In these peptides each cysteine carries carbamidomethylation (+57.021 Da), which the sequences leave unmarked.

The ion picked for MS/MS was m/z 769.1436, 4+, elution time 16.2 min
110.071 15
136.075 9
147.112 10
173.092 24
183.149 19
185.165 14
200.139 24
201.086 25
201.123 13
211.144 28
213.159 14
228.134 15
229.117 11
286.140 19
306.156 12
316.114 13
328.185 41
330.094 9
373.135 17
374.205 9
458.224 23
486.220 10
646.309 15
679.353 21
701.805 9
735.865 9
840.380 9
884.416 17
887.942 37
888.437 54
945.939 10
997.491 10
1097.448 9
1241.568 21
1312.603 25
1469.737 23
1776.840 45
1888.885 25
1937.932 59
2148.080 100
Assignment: AEDGIVLDLPLYPAHPQDFHEVEDLIK
Reliability: 90%
Chemical formula: C141H213N33O44
Error: +0.3 ppm
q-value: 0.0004
Observed mass: 3072.545 Da
Order not shown by the fragments: A1-E2, V6-L9, P10-L11, P13-H15, Q17-I26
Peak identities: 110.071 = Imm-H | 136.075 = Imm-Y | 147.112 = y1+ | 173.092 = a2+ | 183.149 = internal LP-CO | 185.165 = internal IV-CO | 201.086 = b2+ | 201.123 = internal LD-CO | 211.144 = internal LP | 213.159 = internal IV | 229.117 = internal LD | 286.140 = internal DGI | 306.156 = internal PAH | 316.114 = b3+ | 328.185 = internal VLD | 373.135 = b4+ | 374.205 = internal PLY | 458.224 = y11+++ | 486.220 = b5+ | 679.353 = internal PLYPAH | 887.942 = y15++ | 888.437 = y15++ 13C | 1469.737 = y12+ | 1937.932 = y16+ | 2148.080 = y18+

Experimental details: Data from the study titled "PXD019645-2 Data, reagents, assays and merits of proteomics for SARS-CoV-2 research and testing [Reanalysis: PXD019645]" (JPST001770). Protein digestion was performed with trypsin. The measurements were made on Orbitrap Fusion Lumos.